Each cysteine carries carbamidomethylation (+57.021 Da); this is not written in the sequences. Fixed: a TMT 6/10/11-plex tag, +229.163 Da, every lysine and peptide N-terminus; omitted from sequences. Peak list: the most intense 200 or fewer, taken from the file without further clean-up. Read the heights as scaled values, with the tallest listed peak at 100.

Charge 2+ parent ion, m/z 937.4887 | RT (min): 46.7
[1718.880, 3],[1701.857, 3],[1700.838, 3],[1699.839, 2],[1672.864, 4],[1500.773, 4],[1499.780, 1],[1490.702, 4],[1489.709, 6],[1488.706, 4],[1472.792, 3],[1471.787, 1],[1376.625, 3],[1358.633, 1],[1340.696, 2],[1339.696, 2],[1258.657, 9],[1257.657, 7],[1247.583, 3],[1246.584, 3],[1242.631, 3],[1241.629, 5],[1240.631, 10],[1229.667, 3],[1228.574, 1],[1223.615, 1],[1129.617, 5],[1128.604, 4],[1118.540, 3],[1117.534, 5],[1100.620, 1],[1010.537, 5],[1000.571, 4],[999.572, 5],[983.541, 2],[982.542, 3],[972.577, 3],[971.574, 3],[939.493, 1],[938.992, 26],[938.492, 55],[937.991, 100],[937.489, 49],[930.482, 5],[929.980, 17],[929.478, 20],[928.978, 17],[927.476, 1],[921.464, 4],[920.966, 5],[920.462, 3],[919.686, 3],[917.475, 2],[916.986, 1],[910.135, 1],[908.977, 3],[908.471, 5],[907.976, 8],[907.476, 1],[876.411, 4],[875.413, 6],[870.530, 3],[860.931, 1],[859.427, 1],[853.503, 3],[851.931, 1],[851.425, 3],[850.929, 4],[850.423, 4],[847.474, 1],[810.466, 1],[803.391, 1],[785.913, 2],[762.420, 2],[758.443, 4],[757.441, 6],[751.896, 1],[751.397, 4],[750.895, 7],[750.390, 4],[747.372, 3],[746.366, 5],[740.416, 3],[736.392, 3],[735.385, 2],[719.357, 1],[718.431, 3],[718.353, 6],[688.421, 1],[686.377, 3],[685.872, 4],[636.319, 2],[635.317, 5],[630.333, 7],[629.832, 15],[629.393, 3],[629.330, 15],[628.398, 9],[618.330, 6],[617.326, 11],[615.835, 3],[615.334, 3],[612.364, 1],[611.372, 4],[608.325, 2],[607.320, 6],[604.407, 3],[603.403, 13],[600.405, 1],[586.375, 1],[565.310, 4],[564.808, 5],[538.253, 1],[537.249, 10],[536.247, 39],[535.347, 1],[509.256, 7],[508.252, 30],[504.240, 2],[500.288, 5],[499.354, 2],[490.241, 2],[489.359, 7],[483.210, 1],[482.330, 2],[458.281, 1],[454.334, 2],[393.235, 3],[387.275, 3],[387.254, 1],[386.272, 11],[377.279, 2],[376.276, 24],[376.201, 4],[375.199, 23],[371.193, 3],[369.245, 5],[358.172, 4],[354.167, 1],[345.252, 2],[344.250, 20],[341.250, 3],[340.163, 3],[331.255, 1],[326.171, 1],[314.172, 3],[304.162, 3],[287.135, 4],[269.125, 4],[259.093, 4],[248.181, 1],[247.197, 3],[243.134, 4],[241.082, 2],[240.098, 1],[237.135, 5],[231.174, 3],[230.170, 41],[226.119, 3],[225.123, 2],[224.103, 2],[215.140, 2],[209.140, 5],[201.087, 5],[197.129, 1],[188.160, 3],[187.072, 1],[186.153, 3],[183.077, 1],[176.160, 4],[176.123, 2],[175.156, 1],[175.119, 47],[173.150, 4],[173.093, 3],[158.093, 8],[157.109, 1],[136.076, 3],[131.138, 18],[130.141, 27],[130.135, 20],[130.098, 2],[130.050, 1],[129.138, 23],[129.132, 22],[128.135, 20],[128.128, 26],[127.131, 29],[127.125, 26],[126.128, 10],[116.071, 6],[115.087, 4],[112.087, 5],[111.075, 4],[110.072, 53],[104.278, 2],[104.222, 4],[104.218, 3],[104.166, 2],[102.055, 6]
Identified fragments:
* 175.12 = y_1 +R
* 304.16 = y_2 +E
* 375.20 = y_3 +A
* 504.24 = y_4 +E
* 617.33 = y_5 +I
* 746.37 = y_6 +E
* 875.41 = y_7 +E
* 1117.53 = y_9 +LE
* 1246.58 = y_10 +E
* 1488.71 = y_12 +IE
* 386.27 = b_1 +R
* 499.35 = b_2 +I
* 628.40 = b_3 +E
* 757.44 = b_4 +E
* 870.53 = b_5 +L
* 999.57 = b_6 +E
* 500.29 = b_6++
* 1128.60 = b_7 +E
* 564.81 = b_7++
* 1257.66 = b_8 +E
* 629.33 = b_8++
* 685.87 = b_9++ +I
* 1499.78 = b_10 +E
* 750.39 = b_10++
* 785.91 = b_11++ +A
* 157.11 = y_1-H2O
* 158.09 = y_1-NH3
* 287.14 = y_2-NH3
* 358.17 = y_3-NH3
* 1228.57 = y_10-H2O
* 482.33 = b_2-NH3
* 611.37 = b_3-NH3
* 740.42 = b_4-NH3
* 853.50 = b_5-NH3
* 982.54 = b_6-NH3
* 1240.63 = b_8-NH3
* 600.41 = a_3
* 971.57 = a_6
* 1100.62 = a_7
* 1471.79 = a_10
* 928.98 = precursor-NH3++
* 937.49 = precursor++
* 314.17 = int IEA
* 102.06 = immonium E
* 112.09 = immonium R-NH3
* 230.17 = cleaved tag
* 126.13 = reporter ion
* 127.13 = reporter ion
* 127.13 = reporter ion
* 128.13 = reporter ion
* 128.14 = reporter ion
* 129.13 = reporter ion
* 129.14 = reporter ion
* 130.14 = reporter ion
* 130.14 = reporter ion
* 131.14 = reporter ion
* 176.12 = y_1 13C
* 231.17 = cleaved tag 13C
* 376.20 = y_3 13C
* 387.28 = b_1 13C
* 565.31 = b_7++ 13C
* 618.33 = y_5 13C
* 629.83 = b_8++ 13C
* 630.33 = b_8++ 13C2
* 686.38 = b_9++ 13C
* 747.37 = y_6 13C
* 750.90 = b_10++ 13C
* 751.40 = b_10++ 13C2
* 751.90 = b_10++ 13C3
* 758.44 = b_4 13C
* 876.41 = y_7 13C
* 929.48 = precursor-NH3++ 13C
* 929.98 = precursor-NH3++ 13C2
* 930.48 = precursor-NH3++ 13C3
* 937.99 = precursor++ 13C
* 938.49 = precursor++ 13C2
* 938.99 = precursor++ 13C3
* 972.58 = a_6 13C
* 983.54 = b_6-NH3 13C
* 1000.57 = b_6 13C
* 1118.54 = y_9 13C
* 1241.63 = b_8-NH3 13C
* 1242.63 = b_8-NH3 13C2
* 1247.58 = y_10 13C
* 1258.66 = b_8 13C
* 1489.71 = y_12 13C
* 1490.70 = y_12 13C2
Potential peptides:
* RIEELEEEIEAER | 50%
* RIEELEEELEAER | 50%
I/L variants: identical fragment masses.
Measured neutral mass: 1872.963 Da

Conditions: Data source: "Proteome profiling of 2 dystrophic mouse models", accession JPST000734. organism=Mus musculus. Sample details: strain: C57BL/6 background; material: tibialis anterior muscle; health: mixed: healthy and Duchenne muscular dystrophy models; time: 16 weeks of age; multiplexed genotypes: wild type, mdx, mdx52 (3 mice each); fraction: IEF fraction 28. Proteolysis was carried out with trypsin. MS2 spectra: HCD, acquired on Q Exactive.